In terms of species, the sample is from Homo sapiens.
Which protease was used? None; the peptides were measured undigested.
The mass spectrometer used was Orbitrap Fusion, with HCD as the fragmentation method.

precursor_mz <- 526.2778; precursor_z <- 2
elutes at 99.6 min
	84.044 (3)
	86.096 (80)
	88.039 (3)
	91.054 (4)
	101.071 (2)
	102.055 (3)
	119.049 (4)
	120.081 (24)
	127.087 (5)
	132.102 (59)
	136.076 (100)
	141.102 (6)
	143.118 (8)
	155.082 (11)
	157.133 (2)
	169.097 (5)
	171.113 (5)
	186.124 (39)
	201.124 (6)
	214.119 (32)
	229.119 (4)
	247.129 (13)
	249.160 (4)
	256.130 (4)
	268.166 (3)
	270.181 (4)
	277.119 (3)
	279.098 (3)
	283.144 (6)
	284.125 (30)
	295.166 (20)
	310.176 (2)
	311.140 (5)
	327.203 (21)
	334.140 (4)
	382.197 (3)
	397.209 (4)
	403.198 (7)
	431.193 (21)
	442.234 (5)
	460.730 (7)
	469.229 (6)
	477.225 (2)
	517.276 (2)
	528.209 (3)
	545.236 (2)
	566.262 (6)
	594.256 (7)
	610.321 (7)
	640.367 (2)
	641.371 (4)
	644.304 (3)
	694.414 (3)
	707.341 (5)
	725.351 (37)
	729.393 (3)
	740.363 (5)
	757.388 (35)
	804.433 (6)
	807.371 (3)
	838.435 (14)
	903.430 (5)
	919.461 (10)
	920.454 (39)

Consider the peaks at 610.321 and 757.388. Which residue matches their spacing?
Difference 147.067, in line with phenylalanine (F) (residue mass 147.068).

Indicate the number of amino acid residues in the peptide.
The peptide is 9 residues long.

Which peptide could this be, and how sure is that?
NVLPGEFYI (secure)

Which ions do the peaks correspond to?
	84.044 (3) [imm. E-H2O]
	86.096 (80) [imm. L/I]
	88.039 (3) [unknown]
	91.054 (4) [unknown]
	101.071 (2) [unknown]
	102.055 (3) [imm. E]
	119.049 (4) [unknown]
	120.081 (24) [imm. F]
	127.087 (5) [int. PG-CO]
	132.102 (59) [y1]
	136.076 (100) [imm. Y]
	141.102 (6) [unknown]
	143.118 (8) [unknown]
	155.082 (11) [int. PG]
	157.133 (2) [unknown]
	169.097 (5) [unknown]
	171.113 (5) [unknown]
	186.124 (39) [a2]
	201.124 (6) [unknown]
	214.119 (32) [b2]
	229.119 (4) [unknown]
	247.129 (13) [unknown]
	249.160 (4) [unknown]
	256.130 (4) [unknown]
	268.166 (3) [int. LPG]
	270.181 (4) [unknown]
	277.119 (3) [int. EF]
	279.098 (3) [unknown]
	283.144 (6) [int. FY-CO]
	284.125 (30) [int. PGE]
	295.166 (20) [y2]
	310.176 (2) [b3-NH3]
	311.140 (5) [int. FY]
	327.203 (21) [b3]
	334.140 (4) [int. GEF]
	382.197 (3) [unknown]
	397.209 (4) [int. LPGE]
	403.198 (7) [unknown]
	431.193 (21) [int. PGEF]
	442.234 (5) [y3]
	460.730 (7) [unknown]
	469.229 (6) [unknown]
	477.225 (2) [unknown]
	517.276 (2) [p-H2O(2+)]
	528.209 (3) [unknown]
	545.236 (2) [unknown]
	566.262 (6) [unknown]
	594.256 (7) [int. PGEFY]
	610.321 (7) [b6]
	640.367 (2) [unknown]
	641.371 (4) [unknown]
	644.304 (3) [unknown]
	694.414 (3) [unknown]
	707.341 (5) [y6-H2O]
	725.351 (37) [y6]
	729.393 (3) [a7]
	740.363 (5) [b7-NH3]
	757.388 (35) [b7]
	804.433 (6) [unknown]
	807.371 (3) [unknown]
	838.435 (14) [y7]
	903.430 (5) [b8-NH3]
	919.461 (10) [unknown]
	920.454 (39) [b8]